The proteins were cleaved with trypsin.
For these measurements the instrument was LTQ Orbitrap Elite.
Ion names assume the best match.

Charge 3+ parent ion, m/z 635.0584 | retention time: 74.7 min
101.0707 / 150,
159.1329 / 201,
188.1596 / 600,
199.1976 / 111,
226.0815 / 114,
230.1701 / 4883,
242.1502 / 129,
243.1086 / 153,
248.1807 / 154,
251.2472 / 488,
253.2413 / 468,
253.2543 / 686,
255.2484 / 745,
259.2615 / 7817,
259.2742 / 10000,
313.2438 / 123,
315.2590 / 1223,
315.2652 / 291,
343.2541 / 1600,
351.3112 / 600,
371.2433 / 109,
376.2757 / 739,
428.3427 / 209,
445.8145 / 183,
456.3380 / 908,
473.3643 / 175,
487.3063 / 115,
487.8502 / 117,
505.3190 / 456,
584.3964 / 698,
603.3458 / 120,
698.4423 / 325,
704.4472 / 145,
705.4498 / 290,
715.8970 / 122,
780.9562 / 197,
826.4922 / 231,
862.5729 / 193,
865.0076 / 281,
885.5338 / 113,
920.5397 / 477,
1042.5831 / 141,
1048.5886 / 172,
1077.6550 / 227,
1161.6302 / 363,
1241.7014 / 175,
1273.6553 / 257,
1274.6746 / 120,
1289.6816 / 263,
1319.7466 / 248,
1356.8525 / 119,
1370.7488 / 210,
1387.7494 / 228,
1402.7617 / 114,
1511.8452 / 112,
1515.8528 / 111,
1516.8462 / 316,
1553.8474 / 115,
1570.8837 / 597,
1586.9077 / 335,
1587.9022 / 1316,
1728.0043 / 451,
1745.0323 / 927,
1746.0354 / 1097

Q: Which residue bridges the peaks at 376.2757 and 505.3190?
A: Observed difference: 129.0433. Matching residue: glutamate (E). Residue mass: 129.0426.

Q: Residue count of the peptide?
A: It has 10 residues.

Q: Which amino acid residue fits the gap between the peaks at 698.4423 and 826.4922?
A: The distance between the peaks is 128.0499, which fits the residue mass of glutamine (Q), 128.0586.

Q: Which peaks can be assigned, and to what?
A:
- whole tag, 230.1701
- b1, 343.2541
- a1, 315.2590
- b2, 456.3380
- y1, 376.2757
- b3, 584.3964
- y2, 505.3190
- b4, 698.4423
- y7, 1319.7466
- b5, 826.4922
- y5, 1077.6550
- a2, 428.3427
- y9²⁺, 780.9562
- y3, 862.5729
- imm. Q, 101.0707
- y8-NH3²⁺, 715.8970
- y2-H2O, 487.3063

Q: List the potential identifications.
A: (tmt)-LLQNQSQK(tmt)EK(tmt) (prob. 0.99)

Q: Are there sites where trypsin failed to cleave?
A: 1, after K8.